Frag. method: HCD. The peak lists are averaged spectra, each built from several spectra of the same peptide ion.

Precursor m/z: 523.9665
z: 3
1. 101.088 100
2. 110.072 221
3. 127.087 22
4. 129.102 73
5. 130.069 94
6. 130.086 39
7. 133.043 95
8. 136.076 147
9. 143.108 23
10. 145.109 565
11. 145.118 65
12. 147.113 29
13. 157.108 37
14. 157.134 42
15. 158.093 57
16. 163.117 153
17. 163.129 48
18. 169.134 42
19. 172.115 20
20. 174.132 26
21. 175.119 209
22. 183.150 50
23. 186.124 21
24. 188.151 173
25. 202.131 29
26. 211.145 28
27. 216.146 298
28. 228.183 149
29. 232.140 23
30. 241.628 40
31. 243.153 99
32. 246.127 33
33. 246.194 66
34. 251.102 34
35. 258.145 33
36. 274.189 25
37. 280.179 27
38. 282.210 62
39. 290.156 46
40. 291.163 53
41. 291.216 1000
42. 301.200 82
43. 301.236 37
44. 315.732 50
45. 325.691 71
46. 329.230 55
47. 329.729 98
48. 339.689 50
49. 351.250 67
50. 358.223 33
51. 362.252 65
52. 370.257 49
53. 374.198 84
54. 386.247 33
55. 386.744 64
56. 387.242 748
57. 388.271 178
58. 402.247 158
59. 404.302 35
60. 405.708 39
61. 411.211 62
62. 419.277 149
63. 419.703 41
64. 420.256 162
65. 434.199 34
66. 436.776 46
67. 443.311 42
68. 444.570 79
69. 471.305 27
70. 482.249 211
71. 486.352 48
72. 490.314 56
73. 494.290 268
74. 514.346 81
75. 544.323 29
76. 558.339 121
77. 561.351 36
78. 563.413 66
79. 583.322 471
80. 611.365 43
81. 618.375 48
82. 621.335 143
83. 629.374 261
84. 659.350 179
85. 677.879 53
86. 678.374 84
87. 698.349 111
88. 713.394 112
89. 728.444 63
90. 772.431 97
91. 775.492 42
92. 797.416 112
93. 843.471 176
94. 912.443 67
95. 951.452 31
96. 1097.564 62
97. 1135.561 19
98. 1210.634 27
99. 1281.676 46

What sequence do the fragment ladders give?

In neutral form, the 3+ precursor at m/z 523.9665 has a mass of 1568.878 Da.

Starting from water plus a proton (19.018), the y series reads from the C-terminus:
y1 291.216: +272.198 = K(+144.10)
y2 420.256: +129.040 = E
y3 583.322: +163.066 = Y
y4 698.349: +115.027 = D
y5 797.416: +99.067 = V
y6 912.443: +115.027 = D
Delta mass, final y ion to intact peptide (MH+): 657.44 = a gap, left open

In the b series, reading runs from the N-terminus and begins at a proton (1.007):
b1 216.146: +215.139 = A with the terminal +144.10
b2 329.230: +113.084 = L/I

b 329.230 plus y 912.443 differs from the neutral mass plus two protons by 329.22 = a mass that would fit G + K(+144.10)

That gives [iTRAQ4plex]-AL(329.22 Da)DVDYEK[iTRAQ4plex]; these steps do not settle the rest. Mass does not tell L from I, so L stands for either.

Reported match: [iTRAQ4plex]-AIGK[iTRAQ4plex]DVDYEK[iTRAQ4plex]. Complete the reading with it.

Gap 329.22 -> GK[iTRAQ4plex] (329.218)
Its calculated mass is 1568.878 Da, and the precursor gives 1568.878.

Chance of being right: 0.99
Explained peaks: imm Y 136.08; intact tag 145.11; a_1 188.15; b_1 216.15; y_1-NH3 274.19; y_1 291.22; a_2 301.24; b_2 329.23; b_4²⁺ 329.73; b_5²⁺ 387.24; y_2-H2O 402.25; y_2 420.26; b_6²⁺ 436.78; internal IGK[iTRAQ4plex] 443.31; b_7²⁺ 494.29; internal GK[iTRAQ4plex]DV 544.32; internal IGK[iTRAQ4plex]D 558.34; y_3 583.32; y_8²⁺ 621.34; y_9²⁺ 677.88; y_9²⁺+i 678.37; y_4 698.35; y_5 797.42; y_6 912.44